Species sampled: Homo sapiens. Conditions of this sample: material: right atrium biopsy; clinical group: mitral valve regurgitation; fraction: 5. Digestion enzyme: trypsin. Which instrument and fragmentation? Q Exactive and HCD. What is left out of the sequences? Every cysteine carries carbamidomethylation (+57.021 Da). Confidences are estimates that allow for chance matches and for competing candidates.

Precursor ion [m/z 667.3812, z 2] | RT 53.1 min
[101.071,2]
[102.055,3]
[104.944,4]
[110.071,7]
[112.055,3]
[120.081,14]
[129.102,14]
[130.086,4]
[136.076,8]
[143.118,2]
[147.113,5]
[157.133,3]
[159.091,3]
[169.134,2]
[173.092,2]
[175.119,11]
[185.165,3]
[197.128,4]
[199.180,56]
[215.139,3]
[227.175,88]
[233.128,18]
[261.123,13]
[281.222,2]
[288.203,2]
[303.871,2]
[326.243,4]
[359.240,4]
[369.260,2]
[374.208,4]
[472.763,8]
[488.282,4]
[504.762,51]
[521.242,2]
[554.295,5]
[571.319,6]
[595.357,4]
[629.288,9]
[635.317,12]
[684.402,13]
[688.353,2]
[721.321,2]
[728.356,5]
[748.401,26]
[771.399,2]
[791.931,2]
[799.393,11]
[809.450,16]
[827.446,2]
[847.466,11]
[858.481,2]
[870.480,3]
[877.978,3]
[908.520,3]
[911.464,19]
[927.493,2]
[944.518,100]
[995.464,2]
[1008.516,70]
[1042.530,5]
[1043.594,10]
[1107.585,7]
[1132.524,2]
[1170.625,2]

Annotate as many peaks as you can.
y1 +R (175.119), y2 +I (288.203), y3 +A (359.240), y4 +E (488.282), y5 +M[+15.9949] (635.317), y6 +L (748.401), y7 +Y (911.464), y8 +P (1008.516), y8²⁺ (504.762), y9 +V (1107.585), y9²⁺ (554.295), b2 +LL (227.175), b3 +V (326.243), y5-CH4SO (571.319), y6-CH4SO (684.402), y7-CH4SO (847.466), y8-CH4SO (944.518), y8-CH4SO²⁺ (472.763), y9-CH4SO (1043.594), a2 (199.180), int(VP-CO) (169.134), int(VP) (197.128), int(PY-CO) (233.128), int(PY) (261.123), int(PYL) (374.208), int(PYLM[+15.9949]) (521.242), int(PYLM[+15.9949]EA) (721.321), Imm-E (102.055), Imm-Y (136.076)

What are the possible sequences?
LLVPYLM[+15.9949]EAIR - near certain

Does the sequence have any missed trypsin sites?
The peptide contains none.

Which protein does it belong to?
Hydroxyacyl-coenzyme A dehydrogenase, mitochondrial (HADH, Q16836), residues 222 to 232.

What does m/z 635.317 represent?
m/z 635.317: y5, the last 5 residues (MEAIR), charge 1+.